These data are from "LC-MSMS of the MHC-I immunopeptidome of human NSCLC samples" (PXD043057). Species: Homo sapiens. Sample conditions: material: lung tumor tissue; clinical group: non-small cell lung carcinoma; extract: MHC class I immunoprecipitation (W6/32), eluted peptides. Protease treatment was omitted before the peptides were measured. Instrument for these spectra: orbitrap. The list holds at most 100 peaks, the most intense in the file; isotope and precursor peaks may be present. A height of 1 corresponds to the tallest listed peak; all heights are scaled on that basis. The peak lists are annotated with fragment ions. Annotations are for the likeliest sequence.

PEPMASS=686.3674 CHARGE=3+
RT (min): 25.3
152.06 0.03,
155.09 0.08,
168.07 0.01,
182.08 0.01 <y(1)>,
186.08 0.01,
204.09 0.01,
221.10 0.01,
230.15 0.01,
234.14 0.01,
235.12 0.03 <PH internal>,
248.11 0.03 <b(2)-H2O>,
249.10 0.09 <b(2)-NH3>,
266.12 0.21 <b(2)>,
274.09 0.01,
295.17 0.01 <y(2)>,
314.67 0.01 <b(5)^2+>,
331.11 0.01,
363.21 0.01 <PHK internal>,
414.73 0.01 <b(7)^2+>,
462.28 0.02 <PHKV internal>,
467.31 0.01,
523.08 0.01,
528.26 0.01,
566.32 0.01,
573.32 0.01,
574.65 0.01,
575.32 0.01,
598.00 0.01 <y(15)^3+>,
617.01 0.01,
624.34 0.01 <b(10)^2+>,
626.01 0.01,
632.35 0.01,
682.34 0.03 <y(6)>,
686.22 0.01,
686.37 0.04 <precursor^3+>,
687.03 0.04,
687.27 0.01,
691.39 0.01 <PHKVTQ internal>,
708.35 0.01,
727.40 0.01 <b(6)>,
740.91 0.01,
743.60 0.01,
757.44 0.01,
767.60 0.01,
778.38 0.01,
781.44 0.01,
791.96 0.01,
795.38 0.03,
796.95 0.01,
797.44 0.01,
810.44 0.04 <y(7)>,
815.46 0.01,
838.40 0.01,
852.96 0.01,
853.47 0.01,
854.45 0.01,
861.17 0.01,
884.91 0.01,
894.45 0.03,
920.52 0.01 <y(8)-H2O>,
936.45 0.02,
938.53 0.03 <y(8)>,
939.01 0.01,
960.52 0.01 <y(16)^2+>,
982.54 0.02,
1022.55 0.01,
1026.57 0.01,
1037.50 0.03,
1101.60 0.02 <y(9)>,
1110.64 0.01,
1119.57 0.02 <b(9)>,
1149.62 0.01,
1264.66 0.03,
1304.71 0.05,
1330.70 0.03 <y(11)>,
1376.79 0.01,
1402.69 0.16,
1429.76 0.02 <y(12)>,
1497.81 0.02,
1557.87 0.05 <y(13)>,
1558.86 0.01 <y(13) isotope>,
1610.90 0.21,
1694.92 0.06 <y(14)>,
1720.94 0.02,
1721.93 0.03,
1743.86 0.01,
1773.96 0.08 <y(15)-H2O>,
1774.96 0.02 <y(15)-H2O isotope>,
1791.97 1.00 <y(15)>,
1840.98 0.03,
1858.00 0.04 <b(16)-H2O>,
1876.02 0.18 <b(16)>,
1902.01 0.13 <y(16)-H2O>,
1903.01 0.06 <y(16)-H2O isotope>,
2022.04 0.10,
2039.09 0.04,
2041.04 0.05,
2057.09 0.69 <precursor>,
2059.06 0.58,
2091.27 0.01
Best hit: HQPHKVTQYKKGKDSLY (very high)
Elemental formula: C93H145N27O26; Error: -2.4 ppm; Matched intensity: 61%; Cleavages seen: 13 of 16; Order not shown by the fragments: G12-S15